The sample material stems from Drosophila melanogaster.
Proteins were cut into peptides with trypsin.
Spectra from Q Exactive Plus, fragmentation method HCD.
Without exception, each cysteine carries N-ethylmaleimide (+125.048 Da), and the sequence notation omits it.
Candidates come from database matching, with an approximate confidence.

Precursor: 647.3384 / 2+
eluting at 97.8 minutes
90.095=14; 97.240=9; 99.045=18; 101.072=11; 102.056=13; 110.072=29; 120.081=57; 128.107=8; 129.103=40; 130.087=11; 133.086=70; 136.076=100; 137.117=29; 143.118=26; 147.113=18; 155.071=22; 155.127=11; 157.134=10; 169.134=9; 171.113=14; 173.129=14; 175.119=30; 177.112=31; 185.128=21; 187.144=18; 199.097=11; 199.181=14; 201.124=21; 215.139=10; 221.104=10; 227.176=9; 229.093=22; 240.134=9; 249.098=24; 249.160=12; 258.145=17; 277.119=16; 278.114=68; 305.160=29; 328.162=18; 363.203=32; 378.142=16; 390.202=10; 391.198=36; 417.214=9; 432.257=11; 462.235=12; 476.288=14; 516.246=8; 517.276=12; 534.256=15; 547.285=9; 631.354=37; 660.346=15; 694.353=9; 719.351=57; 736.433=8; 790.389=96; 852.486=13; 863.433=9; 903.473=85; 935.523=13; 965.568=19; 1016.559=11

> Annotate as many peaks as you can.
175.119 = y1, 517.276 = y4, 719.351 = y6, 790.389 = y7, 903.473 = y8, 1016.559 = y9, 278.114 = b3, 391.198 = b4, 363.203 = a4, 102.056 = Imm-E, 136.076 = Imm-Y

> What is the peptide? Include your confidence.
GGYILAAMNVER
Probability correct: 99%

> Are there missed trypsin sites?
Zero missed sites.

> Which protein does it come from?
SD08104p (CG9302, Q960C0), residues 195 to 206 (other genes whose proteins hold it: 1).

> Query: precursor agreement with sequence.
Error in ppm: +5.8 (calculated m/z 647.3346).

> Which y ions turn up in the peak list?
y1, y4, y6, y7, y8 and y9.